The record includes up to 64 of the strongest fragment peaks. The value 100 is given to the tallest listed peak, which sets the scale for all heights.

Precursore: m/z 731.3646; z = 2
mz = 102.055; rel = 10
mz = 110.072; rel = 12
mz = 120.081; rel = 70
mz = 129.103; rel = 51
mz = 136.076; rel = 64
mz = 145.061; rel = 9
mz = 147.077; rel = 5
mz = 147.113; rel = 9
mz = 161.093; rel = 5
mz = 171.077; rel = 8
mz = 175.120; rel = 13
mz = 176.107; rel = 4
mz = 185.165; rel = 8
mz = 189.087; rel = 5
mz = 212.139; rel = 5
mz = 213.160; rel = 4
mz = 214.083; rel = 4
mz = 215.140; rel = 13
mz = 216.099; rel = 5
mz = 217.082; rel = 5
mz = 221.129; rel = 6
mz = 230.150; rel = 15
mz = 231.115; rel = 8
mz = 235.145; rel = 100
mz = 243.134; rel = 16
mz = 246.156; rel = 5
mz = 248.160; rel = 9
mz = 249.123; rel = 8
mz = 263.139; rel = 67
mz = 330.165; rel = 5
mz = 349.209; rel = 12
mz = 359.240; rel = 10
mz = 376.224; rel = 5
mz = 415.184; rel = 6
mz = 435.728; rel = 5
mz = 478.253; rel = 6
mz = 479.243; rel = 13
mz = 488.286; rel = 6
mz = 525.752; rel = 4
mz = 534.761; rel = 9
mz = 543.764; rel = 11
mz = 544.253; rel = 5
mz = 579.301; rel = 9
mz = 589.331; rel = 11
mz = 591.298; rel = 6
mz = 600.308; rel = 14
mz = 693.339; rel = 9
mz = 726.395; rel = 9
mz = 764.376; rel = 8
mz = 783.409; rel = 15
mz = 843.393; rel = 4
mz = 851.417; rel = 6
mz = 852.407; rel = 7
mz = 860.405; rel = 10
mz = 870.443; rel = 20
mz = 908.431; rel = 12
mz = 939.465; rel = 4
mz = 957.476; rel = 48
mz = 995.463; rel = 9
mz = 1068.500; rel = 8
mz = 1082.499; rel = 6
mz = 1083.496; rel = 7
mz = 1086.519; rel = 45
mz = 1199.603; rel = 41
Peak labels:
| m/z | ion |
|---|---|
| 235.145 | a2 |
| 263.139 | b2 |
| 136.076 | Y immonium |
| 957.476 | y9 |
| 1086.519 | y10 |
| 1199.603 | y11 |
| 870.443 | y8 |
| 243.134 | internal-IE |
| 783.409 | y7 |
| 600.308 | y11(2+) |
| 215.140 | internal-IE-28 |
| 479.243 | y9(2+) |
| 175.120 | y1 |
| 110.072 | H immonium |
| 589.331 | y5 |
| 543.764 | y10(2+) |
| 102.055 | E immonium |
| 359.240 | y3 |
| 534.761 | y10-18(2+) |
| 726.395 | y6 |
| 145.061 | internal-SG |
| 1068.500 | y10-18 |
| 185.165 | internal-VI-28 |
| 488.286 | y4 |
| 591.298 | y11-18(2+) |
| 217.082 | internal-ES |
| 189.087 | internal-ES-28 |
| 376.224 | b3 |
| 435.728 | y8(2+) |
| 246.156 | y2 |
| 330.165 | internal-IES |
| 939.465 | y9-18 |
| 213.160 | internal-VI |
Top candidate: YVIESSGHTELAR 99%
Mods: none
Molecular formula: C63H100N18O22
Calculated monoisotopic mass: 1460.7260 Da
Mass error: -7.7 ppm
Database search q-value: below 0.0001
Taxon: Felis catus
Likely co-fragmented peptide: TKSENGLEFTSSGSANTETTK (3+), giving y1 147.113, b2 230.150, y2 248.160, y3 349.209, y4 478.253, y5 579.301, y6 693.339, y7 764.376, y8 851.417, y9 908.431, y10 995.463, y11 1082.499

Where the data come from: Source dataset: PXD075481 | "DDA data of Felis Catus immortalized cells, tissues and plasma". Sample origin: Felis catus. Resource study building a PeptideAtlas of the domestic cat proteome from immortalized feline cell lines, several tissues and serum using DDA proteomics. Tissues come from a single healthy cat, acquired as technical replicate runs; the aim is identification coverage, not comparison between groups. The sample: material: brain tissue; health: healthy. For digestion, trypsin was used. Fragmentation: HCD; instrument: Q Exactive HF.